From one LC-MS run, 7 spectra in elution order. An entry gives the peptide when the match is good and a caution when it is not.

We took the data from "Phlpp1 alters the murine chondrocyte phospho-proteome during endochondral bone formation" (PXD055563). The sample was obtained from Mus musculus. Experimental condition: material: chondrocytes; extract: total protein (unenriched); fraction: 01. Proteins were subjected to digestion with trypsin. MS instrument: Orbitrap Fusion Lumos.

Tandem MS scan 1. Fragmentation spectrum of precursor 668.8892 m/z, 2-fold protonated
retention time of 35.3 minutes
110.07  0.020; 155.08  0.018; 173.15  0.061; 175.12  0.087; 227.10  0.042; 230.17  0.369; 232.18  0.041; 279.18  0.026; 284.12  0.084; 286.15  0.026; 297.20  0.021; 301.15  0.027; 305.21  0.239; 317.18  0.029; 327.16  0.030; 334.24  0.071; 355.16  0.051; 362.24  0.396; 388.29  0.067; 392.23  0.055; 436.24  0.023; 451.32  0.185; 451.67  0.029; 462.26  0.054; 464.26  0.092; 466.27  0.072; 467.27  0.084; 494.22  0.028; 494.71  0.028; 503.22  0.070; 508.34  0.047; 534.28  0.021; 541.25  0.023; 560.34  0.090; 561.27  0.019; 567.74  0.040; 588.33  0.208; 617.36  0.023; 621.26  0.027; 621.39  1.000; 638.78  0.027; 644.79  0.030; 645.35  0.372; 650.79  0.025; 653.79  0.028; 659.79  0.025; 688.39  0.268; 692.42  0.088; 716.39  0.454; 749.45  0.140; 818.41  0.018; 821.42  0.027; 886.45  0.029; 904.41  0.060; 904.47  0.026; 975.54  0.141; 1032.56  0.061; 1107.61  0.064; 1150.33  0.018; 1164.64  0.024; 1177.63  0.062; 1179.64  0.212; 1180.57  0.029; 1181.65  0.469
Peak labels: PE internal 227.10, PEG internal 284.12, whole tag 305.21, a1 334.24, PEGA internal 355.16, b1 362.24, y1 451.32, y2 508.34, a3 560.34, b3 588.33, a4 617.36, y3 621.39, b4 645.35, a5 688.39, y4 692.42, b5 716.39, y5 749.45, b7 886.45, y7 975.54
Proposed peptides: {"[TMTpro]-GPEGAP[Oxidation]GK[TMTpro]": "90%"}
Share of listed intensity explained: 59% | Neutral mass: 1335.764 Da | Stretches of unproven order: P2-E3

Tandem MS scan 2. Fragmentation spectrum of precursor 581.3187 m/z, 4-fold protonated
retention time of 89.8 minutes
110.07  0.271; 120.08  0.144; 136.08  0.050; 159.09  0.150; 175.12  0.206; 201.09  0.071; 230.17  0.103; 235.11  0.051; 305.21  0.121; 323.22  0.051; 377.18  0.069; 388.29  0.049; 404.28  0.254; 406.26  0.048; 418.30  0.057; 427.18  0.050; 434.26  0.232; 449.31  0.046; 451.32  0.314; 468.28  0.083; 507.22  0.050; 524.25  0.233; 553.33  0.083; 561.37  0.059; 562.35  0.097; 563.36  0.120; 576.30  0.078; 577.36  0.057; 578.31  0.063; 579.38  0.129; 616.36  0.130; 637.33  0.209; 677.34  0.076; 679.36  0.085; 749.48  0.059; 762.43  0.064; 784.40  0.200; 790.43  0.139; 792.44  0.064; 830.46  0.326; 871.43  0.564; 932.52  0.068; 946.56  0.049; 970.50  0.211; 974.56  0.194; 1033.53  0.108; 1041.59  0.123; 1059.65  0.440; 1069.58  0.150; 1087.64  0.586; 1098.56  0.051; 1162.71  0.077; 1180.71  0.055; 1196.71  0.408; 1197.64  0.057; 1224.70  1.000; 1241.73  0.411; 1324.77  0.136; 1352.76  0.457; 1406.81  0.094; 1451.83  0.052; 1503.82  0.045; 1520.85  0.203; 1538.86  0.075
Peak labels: immonium H 110.07, immonium F 120.08, y1 175.12, SF internal 235.11, whole tag 305.21, y3 377.18, y4-17 507.22, y4 524.25, y5 637.33, y6 784.40, y7 871.43, a6 946.56, y8 970.50, b6 974.56, a7 1059.65, b7 1087.64, y9 1098.56, a8 1196.71, b8 1224.70, a9 1324.77, b9 1352.76, b10 1451.83, b11-18 1520.85, b11 1538.86
Proposed peptides: {"[TMTpro]-SLRPESLHQVSFLFSDR": "99%"}
Share of listed intensity explained: 58% | Neutral mass: 2321.246 Da | Peptide ends: one end was not made by the enzyme | Stretches of unproven order: S1-S6, S15-D16

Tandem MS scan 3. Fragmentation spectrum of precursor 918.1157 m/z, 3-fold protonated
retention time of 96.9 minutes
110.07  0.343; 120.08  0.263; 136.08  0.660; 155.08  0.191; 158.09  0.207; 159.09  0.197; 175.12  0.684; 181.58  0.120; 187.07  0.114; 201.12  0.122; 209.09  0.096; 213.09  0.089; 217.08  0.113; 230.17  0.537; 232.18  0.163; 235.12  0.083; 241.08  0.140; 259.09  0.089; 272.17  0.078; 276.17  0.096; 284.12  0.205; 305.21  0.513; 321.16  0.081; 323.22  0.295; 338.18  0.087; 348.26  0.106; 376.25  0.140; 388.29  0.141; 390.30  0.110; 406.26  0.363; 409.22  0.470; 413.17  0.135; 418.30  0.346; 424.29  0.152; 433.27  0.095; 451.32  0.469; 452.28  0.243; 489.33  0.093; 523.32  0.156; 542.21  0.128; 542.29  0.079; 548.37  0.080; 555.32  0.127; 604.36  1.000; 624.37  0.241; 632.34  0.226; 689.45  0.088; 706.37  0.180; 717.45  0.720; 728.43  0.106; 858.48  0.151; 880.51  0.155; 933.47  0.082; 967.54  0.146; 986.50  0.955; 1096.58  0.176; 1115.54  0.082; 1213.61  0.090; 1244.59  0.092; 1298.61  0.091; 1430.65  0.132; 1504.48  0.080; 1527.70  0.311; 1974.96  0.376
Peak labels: immonium Y 136.08, PG internal 155.08, y1-17 158.09, immonium W 159.09, y1 175.12, AD internal 187.07, SE internal 217.08, EE-18 internal 241.08, EE internal 259.09, EPG internal 284.12, whole tag 305.21, a1 390.30, EEPG internal 413.17, b1 418.30, b2 489.33, PGEEE internal 542.21, b3 604.36, y5 632.34, a4 689.45, b4 717.45, b5 880.51, b6 967.54, y8 986.50, b7 1096.58, y9 1115.54, y10 1244.59, y12 1430.65, y13 1527.70
Proposed peptides: {"[TMTpro]-IADLYSEEPGEEEPAWVQTER": "99%"}
Share of listed intensity explained: 55% | Neutral mass: 2751.325 Da | Peptide ends: one end was not made by the enzyme | Stretches of unproven order: G10-E11, P14-W16, V17-E20

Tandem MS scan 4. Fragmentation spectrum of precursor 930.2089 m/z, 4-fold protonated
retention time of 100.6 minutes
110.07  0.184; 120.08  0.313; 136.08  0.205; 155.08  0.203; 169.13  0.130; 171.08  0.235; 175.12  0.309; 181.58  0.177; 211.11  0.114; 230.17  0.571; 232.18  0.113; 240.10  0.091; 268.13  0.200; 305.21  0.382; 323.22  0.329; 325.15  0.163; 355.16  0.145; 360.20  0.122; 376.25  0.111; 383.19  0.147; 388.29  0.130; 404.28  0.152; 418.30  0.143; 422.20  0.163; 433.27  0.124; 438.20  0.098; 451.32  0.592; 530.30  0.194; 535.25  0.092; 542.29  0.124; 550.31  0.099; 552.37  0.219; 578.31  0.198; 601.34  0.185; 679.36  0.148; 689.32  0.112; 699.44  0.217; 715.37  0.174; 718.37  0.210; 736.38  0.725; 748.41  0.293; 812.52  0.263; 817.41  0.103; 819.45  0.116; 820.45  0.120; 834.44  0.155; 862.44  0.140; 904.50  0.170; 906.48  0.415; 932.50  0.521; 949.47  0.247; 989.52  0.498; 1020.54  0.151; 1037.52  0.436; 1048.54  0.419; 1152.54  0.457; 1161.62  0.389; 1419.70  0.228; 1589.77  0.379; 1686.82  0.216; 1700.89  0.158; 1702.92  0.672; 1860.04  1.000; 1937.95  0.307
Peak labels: immonium F 120.08, y1 175.12, P[Oxidation]GP internal 268.13, whole tag 305.21, GPP[Oxidation]G internal 325.15, SP[Oxidation]GP internal 355.16, y3 360.20, VGP[Oxidation]P[Oxidation] internal 383.19, P[Oxidation]GPPG internal 422.20, y5 530.30, a3 550.31, b3 578.31, y6 601.34, b4 679.36, b5-18 718.37, b5 736.38, y7 748.41, y8 819.45, y8 M+1 820.45, a7 904.50, y9 906.48, b7 932.50, b8 989.52, y10 1037.52, y11 1152.54, y14 1419.70, y16 1589.77, y17 1686.82, y20 1937.95
Proposed peptides: {"[TMTpro]-SGETGPVGP[Oxidation]P[Oxidation]GSP[Oxidation]GPPGPPGPP[Oxidation]GPGIDMSAFAGLGQR": "15%", "[TMTpro]-SGETGPVGP[Oxidation]PGSP[Oxidation]GPP[Oxidation]GPPGPP[Oxidation]GPGIDMSAFAGLGQR": "15%", "[TMTpro]-SGETGPVGPP[Oxidation]GSP[Oxidation]GP[Oxidation]PGPPGPP[Oxidation]GPGIDMSAFAGLGQR": "15%", "[TMTpro]-SGETGPVGPPGSP[Oxidation]GP[Oxidation]P[Oxidation]GPPGPP[Oxidation]GPGIDMSAFAGLGQR": "10%"}
The peaks do not settle the modification site.
Neutral mass: 3716.806 Da

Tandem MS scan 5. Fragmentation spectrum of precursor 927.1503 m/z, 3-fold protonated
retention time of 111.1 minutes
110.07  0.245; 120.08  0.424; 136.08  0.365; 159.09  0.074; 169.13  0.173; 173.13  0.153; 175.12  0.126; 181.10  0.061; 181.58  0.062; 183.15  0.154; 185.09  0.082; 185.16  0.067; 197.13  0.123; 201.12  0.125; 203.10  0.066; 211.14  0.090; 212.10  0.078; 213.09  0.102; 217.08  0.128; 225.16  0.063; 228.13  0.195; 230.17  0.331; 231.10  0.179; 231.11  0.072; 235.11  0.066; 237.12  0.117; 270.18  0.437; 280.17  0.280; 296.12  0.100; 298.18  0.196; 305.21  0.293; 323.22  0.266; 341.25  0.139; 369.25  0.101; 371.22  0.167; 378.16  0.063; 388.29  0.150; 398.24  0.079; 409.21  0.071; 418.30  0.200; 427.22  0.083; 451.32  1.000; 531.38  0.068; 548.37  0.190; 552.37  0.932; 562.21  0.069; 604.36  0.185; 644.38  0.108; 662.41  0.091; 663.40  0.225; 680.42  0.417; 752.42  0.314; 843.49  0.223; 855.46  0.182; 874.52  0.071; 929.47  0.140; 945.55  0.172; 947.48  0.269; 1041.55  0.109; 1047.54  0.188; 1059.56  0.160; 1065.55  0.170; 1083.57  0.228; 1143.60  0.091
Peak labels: immonium F 120.08, immonium Y 136.08, PV-28 internal 169.13, VT-28 internal 173.13, PV internal 197.13, VT internal 201.12, TE-28 internal 203.10, TE-18 internal 213.09, DT internal 217.08, VQ internal 228.13, TE internal 231.10, FS internal 235.11, b3 270.18, TPV-18 internal 280.17, TPV internal 298.18, whole tag 305.21, a4 341.25, b4 369.25, TEF internal 378.16, GLVQ internal 398.24, PVTE internal 427.22, y1 451.32, y2 552.37, b6 644.38, y3-18 662.41, y3-17 663.40, y3 680.42, y4 843.49, b9-18 929.47, b9 947.48, y6-18 1041.55, y6 1059.56, b11 1143.60
Proposed peptides: {"VGLVQFSDTPVTEFSLDTYQTK[TMTpro]": "90%"}
Share of listed intensity explained: 63% | Neutral mass: 2778.429 Da | Stretches of unproven order: V1-L3, Q5-F6, S7-T9, P10-V11, T12-L16, D17-T18

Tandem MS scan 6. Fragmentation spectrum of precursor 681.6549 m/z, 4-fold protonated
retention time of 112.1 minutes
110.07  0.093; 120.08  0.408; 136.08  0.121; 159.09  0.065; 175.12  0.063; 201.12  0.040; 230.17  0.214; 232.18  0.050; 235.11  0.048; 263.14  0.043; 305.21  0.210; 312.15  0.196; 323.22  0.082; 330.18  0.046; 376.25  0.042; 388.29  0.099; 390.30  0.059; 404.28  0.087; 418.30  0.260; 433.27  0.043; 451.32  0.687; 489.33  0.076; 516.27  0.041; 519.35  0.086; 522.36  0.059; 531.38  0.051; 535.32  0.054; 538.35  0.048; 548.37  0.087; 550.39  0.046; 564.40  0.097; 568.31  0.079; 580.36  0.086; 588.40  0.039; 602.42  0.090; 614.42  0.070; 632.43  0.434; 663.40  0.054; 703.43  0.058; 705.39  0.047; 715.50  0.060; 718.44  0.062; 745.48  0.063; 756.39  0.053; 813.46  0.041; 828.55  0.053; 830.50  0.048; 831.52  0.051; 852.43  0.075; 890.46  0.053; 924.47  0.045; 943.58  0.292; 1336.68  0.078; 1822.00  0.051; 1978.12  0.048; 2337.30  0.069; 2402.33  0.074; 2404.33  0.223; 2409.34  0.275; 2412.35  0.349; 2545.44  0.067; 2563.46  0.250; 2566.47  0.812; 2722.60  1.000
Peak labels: whole tag 305.21, a1 390.30, b1 418.30, y1 451.32, b2 531.38, y2 538.35, b4 745.48, y5 813.46
Proposed peptides: {"[TMTpro]-IIVDELK[TMTpro]QEVISTSSK[TMTpro], carrying a sodium ion in place of a proton (+21.982 Da) at an undetermined site": "40%"}
Neutral mass: 2722.590 Da

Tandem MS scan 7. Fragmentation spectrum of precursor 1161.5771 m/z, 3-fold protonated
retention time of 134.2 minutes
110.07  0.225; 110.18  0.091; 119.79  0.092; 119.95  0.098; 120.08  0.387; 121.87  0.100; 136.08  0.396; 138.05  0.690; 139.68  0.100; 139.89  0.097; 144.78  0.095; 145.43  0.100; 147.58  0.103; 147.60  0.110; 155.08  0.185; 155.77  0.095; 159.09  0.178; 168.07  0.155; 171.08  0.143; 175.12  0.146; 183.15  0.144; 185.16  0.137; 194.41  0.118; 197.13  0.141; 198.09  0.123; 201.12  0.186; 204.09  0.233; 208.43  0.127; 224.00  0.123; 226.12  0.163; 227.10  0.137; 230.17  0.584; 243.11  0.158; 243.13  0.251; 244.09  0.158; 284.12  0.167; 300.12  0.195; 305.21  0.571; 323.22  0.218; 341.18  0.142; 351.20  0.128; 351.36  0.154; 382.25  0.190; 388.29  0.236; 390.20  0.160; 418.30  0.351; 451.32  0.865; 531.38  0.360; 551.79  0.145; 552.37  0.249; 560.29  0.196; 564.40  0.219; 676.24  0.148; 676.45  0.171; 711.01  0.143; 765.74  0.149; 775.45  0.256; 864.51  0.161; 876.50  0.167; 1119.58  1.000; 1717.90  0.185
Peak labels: whole tag 305.21, b1 418.30, y1 451.32, b2 531.38, y2 552.37, b4 775.45, b5 876.50, b7 1119.58
Proposed peptides: {"[TMTpro]-LIDETQDMLLEMLEDMTTGTESETK[TMTpro] via the M+1 peak": "90%"}
Share of listed intensity explained: 29% | Neutral mass: 3481.709 Da (M+1 peak) | Stretches of unproven order: D3-E4, Q6-D7, M8-E23